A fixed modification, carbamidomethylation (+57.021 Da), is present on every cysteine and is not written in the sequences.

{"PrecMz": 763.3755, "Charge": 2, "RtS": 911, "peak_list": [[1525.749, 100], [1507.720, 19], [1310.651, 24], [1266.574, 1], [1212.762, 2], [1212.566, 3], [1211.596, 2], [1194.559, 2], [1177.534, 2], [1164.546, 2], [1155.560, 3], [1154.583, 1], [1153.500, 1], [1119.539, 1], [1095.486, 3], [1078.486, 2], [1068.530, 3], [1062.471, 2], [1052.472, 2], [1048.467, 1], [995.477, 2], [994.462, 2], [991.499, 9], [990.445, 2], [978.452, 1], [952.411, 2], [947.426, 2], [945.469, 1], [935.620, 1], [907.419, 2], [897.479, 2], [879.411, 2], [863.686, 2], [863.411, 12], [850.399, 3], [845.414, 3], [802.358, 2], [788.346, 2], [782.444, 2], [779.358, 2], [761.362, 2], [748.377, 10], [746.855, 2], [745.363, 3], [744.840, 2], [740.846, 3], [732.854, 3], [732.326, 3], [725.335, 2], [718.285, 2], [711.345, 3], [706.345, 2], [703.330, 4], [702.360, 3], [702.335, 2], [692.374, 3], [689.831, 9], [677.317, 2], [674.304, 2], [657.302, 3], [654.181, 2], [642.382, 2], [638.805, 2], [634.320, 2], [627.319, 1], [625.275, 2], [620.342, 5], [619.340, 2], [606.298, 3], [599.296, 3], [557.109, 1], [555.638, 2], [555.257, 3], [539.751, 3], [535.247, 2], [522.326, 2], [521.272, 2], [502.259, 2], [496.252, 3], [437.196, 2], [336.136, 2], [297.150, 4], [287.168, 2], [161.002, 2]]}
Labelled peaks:
ion	m/z
a3+	287.168
y9++	496.252
b5+	535.247
y11++	606.298
y6+	619.340
b12-NH3++	625.275
y13++	706.345
y7+	748.377
y8-H2O+	845.414
y8+	863.411
b8+	907.419
y9+	991.499
b9+	994.462
b10-NH3+	1078.486
b10+	1095.486
y10+	1154.583
y11-NH3+	1194.559
y11+	1211.596
b12+	1266.574
y12+	1310.651
p+	1525.749
Best candidate: NTVGYKDESTGNLK
P(correct): 0.99
Formula: C64H104N18O25; Calculated monoisotopic mass: 1524.7420 Da; Matched intensity: 54%; Cleavages seen: 11 of 13; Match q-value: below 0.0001; Stretches of unproven order: G11-N12, L13-K14

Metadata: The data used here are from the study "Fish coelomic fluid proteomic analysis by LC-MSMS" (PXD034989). The study characterises the proteome of rainbow trout coelomic fluid and looks for proteins that explain why salmonid eggs stay viable after ovulation. Coelomic fluid from three salmonid species was compared with ovarian fluid from non-salmonid fishes. Rainbow trout coelomic fluid was also fractionated by gel filtration and anion exchange, and the fractions that preserved egg viability were analysed. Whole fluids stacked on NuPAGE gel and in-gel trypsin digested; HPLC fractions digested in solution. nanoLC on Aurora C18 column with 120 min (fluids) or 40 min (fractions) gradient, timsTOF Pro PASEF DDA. Digestion protease: trypsin. Source instrument: timsTOF Pro.